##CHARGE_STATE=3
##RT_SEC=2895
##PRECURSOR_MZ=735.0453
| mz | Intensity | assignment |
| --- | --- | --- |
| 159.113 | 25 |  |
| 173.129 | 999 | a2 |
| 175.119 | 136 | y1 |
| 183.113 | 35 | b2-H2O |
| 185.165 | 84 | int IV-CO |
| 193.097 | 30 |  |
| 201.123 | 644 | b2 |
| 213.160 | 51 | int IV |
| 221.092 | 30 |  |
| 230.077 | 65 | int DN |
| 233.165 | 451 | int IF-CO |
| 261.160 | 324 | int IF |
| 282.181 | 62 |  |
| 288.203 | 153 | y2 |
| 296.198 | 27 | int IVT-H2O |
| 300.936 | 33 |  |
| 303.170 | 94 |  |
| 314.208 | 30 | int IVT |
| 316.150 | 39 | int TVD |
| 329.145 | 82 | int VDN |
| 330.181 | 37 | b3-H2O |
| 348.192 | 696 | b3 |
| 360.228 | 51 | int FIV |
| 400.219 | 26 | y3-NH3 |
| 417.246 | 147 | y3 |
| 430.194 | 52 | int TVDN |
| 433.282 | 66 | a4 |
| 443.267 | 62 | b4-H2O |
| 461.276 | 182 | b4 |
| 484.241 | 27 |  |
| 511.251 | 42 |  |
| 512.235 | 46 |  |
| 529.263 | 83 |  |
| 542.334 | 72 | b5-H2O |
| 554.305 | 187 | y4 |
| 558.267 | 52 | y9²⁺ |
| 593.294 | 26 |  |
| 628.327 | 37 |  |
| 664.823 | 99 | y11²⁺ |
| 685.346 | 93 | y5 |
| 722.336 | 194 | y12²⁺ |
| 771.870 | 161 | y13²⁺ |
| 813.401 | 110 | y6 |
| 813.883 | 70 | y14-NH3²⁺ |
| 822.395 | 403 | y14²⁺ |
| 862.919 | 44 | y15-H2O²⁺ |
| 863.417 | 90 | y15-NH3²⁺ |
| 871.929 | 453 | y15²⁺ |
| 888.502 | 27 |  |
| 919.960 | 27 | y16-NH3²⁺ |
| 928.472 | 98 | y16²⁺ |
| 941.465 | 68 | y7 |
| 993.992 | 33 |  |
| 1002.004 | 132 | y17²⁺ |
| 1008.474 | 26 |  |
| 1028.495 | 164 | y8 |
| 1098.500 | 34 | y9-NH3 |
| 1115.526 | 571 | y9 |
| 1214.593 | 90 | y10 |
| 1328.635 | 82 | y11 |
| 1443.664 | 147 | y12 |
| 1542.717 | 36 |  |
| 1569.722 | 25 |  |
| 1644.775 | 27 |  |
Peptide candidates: {"SIFIVTVDNVSSQQMHEIR": 0.99}
PTMs: none
Chemical formula: C95H155N27O31S
Monoisotopic mass: 2202.1103 Da
Bonds covered: 17 of 18
Measured neutral mass: 2202.114 Da

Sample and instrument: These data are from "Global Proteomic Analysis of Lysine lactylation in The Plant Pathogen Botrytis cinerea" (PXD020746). The sample: organism: Botrytis cinerea; strain: B05.10; material: mycelium; genotype: wild type; medium: YEPD; extract: anti-lactyllysine enriched tryptic peptides. enzyme=trypsin. MS/MS on Q Exactive HF, fragmentation by HCD.